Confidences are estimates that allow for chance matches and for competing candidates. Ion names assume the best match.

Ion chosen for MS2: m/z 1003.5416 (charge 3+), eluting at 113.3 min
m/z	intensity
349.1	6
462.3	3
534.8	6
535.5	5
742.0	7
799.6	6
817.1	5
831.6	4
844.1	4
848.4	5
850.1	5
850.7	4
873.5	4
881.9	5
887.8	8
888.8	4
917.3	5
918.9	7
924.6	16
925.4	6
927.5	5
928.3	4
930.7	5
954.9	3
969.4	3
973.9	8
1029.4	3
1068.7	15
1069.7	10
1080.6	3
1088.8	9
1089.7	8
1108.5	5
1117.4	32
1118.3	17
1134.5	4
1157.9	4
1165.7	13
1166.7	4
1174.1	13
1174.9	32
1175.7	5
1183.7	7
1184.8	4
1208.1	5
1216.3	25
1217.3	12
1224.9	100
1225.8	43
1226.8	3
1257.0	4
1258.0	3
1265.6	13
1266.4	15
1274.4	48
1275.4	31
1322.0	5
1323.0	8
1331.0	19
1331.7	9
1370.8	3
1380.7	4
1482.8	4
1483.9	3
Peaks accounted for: 799.6 is y8, 1068.7 is y10, 1183.7 is y11, 1482.8 is y13, 742.0 is y13^2, 1088.8 is y19^2, 1117.4 is y20^2, 1174.1 is y21^2, 1224.9 is y22^2, 1274.4 is y23^2, 1331.0 is y24^2, 887.8 is y24^3, 349.1 is b3, 462.3 is b4, 924.6 is y25-H2O^3 or y25-NH3^3, 1165.7 is y11-H2O or y21-NH3^2, 1265.6 is y23-H2O^2 or y23-NH3^2, 1069.7 is y10 iso1, 1184.8 is y11 iso1, 1483.9 is y13 iso1
Assignment: GYQIVTNGTENHLVLWDLRPLGLTGNK
Assignment confidence: 90%
PTMs: none
Molecular formula: C135H214N38O40
Mass error: +5.0 ppm
Bonds covered: 10 of 26
Neutral mass: 3007.603 Da
Residues the ladder does not order: G1-Q3, T9-V14, L15-W16, L18-R19, P20-K27

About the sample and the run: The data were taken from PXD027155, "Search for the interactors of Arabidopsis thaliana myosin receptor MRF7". Species of origin: Arabidopsis thaliana. Protein cleavage by trypsin. For these measurements the instrument was LTQ Orbitrap Velos and fragmentation was done by CID. The fragment scans are low resolution (about ±0.5 m/z).